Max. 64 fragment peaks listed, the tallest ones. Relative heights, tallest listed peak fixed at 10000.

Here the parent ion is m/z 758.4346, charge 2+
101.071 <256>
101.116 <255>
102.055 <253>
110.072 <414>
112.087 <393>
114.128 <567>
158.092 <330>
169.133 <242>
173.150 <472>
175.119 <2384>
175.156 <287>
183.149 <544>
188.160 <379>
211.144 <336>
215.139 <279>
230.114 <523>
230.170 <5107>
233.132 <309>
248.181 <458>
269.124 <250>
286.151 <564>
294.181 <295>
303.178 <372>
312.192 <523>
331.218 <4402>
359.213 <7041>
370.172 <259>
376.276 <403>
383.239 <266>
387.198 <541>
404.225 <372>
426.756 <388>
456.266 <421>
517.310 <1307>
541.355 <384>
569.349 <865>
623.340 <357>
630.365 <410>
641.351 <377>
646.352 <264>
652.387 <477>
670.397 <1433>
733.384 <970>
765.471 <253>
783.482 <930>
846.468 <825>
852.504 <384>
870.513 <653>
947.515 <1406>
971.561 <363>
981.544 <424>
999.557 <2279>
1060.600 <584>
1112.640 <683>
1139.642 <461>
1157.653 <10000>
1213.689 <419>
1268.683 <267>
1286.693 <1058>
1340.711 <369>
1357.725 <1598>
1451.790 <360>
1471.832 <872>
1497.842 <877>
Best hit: [TMT6plex]-EPLTISEITQR [confident, 99%]
Modified residues: a TMT 6/10/11-plex tag on the N-terminus; Theoretical neutral mass: 1514.8507 Da; Error: +2.6 ppm; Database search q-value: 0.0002; Precursor neutral mass: 1514.855 Da; Stretches of unproven order: none
Peak labels:
101.071 <256> = immonium Q
101.116 <255> = none
102.055 <253> = immonium E
110.072 <414> = none
112.087 <393> = immonium R-NH3
114.128 <567> = none
158.092 <330> = y1-NH3
169.133 <242> = none
173.150 <472> = none
175.119 <2384> = y1
175.156 <287> = none
183.149 <544> = PL-CO internal
188.160 <379> = none
211.144 <336> = PL internal
215.139 <279> = LT internal
230.114 <523> = TQ internal
230.170 <5107> = cleaved tag
233.132 <309> = none
248.181 <458> = none
269.124 <250> = none
286.151 <564> = y2-NH3
294.181 <295> = PLT-H2O internal
303.178 <372> = y2
312.192 <523> = PLT internal
331.218 <4402> = a1
359.213 <7041> = b1
370.172 <259> = none
376.276 <403> = none
383.239 <266> = none
387.198 <541> = y3-NH3
404.225 <372> = y3
426.756 <388> = none
456.266 <421> = b2
517.310 <1307> = y4
541.355 <384> = a3
569.349 <865> = b3
623.340 <357> = none
630.365 <410> = none
641.351 <377> = PLTISE internal
646.352 <264> = y5
652.387 <477> = b4-H2O
670.397 <1433> = b4
733.384 <970> = y6
765.471 <253> = b5-H2O
783.482 <930> = b5
846.468 <825> = y7
852.504 <384> = b6-H2O
870.513 <653> = b6
947.515 <1406> = y8
971.561 <363> = a7
981.544 <424> = b7-H2O
999.557 <2279> = b7
1060.600 <584> = y9
1112.640 <683> = b8
1139.642 <461> = y10-H2O
1157.653 <10000> = y10
1213.689 <419> = b9
1268.683 <267> = none
1286.693 <1058> = none
1340.711 <369> = none
1357.725 <1598> = none
1451.790 <360> = none
1471.832 <872> = none
1497.842 <877> = none

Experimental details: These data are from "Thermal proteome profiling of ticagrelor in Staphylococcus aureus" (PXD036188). The sample originates from Staphylococcus aureus. Experimental condition: tmt mix: ticagrelor doses and temperatures (2D thermal proteome profiling). The digest was prepared with trypsin. The spectra were recorded on Q Exactive.